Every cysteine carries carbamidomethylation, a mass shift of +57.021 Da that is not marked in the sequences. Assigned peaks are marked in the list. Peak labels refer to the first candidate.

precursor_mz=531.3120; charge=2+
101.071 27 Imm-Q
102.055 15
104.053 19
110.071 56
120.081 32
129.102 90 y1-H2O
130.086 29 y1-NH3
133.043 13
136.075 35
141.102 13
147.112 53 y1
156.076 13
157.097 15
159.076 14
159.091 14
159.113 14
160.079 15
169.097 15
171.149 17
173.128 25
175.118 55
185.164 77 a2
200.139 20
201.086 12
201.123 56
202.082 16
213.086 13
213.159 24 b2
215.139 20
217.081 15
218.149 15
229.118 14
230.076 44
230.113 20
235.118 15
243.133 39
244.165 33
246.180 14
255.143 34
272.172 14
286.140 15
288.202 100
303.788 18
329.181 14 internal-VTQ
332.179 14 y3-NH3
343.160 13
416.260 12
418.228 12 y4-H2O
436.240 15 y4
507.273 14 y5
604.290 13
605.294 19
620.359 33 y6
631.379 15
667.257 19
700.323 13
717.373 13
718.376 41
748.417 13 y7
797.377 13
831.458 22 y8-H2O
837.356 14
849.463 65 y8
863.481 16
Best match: LVTQLASTTK
Conf.: near certain, 99%
Modifications: none
Theoretical neutral mass: 1060.6128 Da
Matched intensity: 31%
Bond coverage: 6 of 9

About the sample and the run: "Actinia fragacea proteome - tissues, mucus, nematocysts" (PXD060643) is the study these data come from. Sample species: Actinia fragacea. Recorded for this sample: extract: SDT buffer protein extract, trypsin digest. Proteolysis: trypsin. Acquisition details: instrument Q Exactive HF, fragmentation HCD.